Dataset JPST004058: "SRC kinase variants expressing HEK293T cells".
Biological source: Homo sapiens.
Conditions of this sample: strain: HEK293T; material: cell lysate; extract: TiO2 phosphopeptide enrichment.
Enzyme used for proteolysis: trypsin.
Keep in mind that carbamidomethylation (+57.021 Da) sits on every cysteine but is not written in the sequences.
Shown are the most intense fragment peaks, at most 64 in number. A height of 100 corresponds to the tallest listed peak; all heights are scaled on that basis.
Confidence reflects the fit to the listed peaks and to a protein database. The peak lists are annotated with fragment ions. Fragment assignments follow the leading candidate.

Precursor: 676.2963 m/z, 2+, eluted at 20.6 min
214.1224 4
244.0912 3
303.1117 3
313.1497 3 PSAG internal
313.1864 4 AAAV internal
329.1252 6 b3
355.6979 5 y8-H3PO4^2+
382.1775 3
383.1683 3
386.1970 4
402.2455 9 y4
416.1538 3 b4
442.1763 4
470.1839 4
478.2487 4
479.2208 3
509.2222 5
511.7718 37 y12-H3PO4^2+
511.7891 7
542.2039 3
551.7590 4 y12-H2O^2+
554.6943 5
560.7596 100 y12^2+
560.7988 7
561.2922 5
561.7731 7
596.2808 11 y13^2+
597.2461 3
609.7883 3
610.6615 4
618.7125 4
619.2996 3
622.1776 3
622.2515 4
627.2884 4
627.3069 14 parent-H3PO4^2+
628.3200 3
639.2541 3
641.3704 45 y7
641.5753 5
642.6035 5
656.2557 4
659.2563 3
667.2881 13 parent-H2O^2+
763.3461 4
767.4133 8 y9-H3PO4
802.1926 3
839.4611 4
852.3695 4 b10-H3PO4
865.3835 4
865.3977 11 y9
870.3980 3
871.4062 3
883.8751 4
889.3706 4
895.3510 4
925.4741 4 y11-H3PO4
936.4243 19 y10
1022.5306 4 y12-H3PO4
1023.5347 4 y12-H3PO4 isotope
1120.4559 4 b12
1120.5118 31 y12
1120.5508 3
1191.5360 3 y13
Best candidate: CAPSAGS[+79.9663]PAAAVGR (99%)
Formula: C51H87N18O21PS
Calculated mass: 1350.5752 Da
Bond coverage: 8 of 13
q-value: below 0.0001
Organism: Homo sapiens
Order not shown by the fragments: G6-S7, P8-A10, A11-V12, G13-R14